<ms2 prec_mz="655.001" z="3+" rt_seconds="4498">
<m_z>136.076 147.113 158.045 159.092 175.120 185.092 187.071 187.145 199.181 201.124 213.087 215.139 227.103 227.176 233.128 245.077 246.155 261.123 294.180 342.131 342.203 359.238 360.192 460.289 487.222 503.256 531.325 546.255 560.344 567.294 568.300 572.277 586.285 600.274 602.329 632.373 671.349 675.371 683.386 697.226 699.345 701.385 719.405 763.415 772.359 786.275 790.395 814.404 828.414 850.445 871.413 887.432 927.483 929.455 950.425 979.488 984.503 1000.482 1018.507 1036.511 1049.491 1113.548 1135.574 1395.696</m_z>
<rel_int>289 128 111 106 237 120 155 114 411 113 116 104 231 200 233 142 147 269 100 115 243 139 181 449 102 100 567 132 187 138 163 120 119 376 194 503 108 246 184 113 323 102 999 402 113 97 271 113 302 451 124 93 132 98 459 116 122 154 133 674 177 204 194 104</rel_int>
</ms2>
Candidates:
1. LLDPEPYVGEMSTATLAR (almost certain)
Formula: C86H139N21O29S; Calculated mass: 1961.9768 Da; Backbone bonds with an ion: 14 of 17; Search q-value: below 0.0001; Source protein: Cullin-associated NEDD8-dissociated protein 2 (Cand2, Q6ZQ73)
Fragment annotation: 175.120 is y1, 246.155 is y2, 359.238 is y3, 460.289 is y4, 531.325 is y5, 632.373 is y6, 719.405 is y7, 850.445 is y8, 979.488 is y9, 1036.511 is y10, 1135.574 is y11, 1395.696 is y13, 227.176 is b2, 342.203 is b3, 568.300 is b5, 828.414 is b7, 927.483 is b8, 984.503 is b9, 1113.548 is b10, 1018.507 is y10-H2O, 199.181 is a2, 185.092 is int(DP-CO), 187.071 is int(GE), 187.145 is int(TL-CO), 213.087 is int(DP), 215.139 is int(TL), 227.103 is int(PE), 233.128 is int(PY-CO), 261.123 is int(PY), 342.131 is int(DPE), 360.192 is int(PYV), 487.222 is int(PEPY), 546.255 is int(PYVGE), 586.285 is int(PEPYV), 136.076 is Y immonium

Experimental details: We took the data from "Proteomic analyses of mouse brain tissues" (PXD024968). Sample organism: Mus musculus. Proteins were proteolysed with trypsin. Instrument: Q Exactive HF; fragmentation: HCD.